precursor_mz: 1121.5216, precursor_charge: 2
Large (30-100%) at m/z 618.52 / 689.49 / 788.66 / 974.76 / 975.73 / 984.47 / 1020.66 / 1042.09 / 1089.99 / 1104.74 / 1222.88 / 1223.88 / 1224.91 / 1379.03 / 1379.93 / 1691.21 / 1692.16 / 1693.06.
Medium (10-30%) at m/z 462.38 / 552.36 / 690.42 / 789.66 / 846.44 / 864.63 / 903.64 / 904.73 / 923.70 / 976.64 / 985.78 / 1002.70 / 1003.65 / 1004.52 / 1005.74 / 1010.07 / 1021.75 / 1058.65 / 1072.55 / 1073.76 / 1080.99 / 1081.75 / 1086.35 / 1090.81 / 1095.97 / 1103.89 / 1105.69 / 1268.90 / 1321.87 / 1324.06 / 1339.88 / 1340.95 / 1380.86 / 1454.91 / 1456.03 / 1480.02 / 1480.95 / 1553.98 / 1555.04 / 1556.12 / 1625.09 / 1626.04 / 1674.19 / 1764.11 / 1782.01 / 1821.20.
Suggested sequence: FQM(+15.99)EPNTGVTFADVAGVDEAK - 0.99
PTMs: oxidation on M3
Formula: C97H148N24O35S
Backbone bonds with an ion: 11 of 20
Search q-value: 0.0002
Precursor neutral mass: 2241.029 Da
Stretches of unproven order: F1-E4, P5-N6, T10-F11, G16-V17, D18-K21
Matched peaks: 1222.88 = y12, 1223.88 = y12 iso1, 1691.21 = y17, 1104.74 = b10-17 or y11-17, 974.76 = y10, 689.49 = y7, 618.52 = y6, 788.66 = y8, 1379.03 = y14, 1020.66 = b9, 903.64 = y9 or b8-18, 1003.65 = b9-17, 1103.89 = b10-18 or y11-18, 1555.04 = b14 iso1, 1625.09 = b15, 1553.98 = b14, 552.36 = b4, 690.42 = y7 iso1, 1480.02 = y15, 1004.52 = b9-17 iso1, 1268.90 = b11, 1480.95 = y15 iso1, 462.38 = y4, 1454.91 = b13, 1626.04 = b15 iso1, 1321.87 = y13, 1339.88 = b12, 1340.95 = b12 iso1, 864.63 = b7, 1002.70 = b9-18, 789.66 = y8 iso1, 1764.11 = b17-17

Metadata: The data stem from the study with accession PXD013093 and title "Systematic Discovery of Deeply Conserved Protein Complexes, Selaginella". The sample comes from Selaginella moellendorffii. Sample details: run type: fraction series; material: green tissue; extract: native protein extract, size exclusion chromatography; fraction: SEC fraction 12. Proteolytic enzyme: trypsin. What were the spectra measured on? Orbitrap Fusion Lumos. MS2 resolution: low (0.5 m/z tolerance).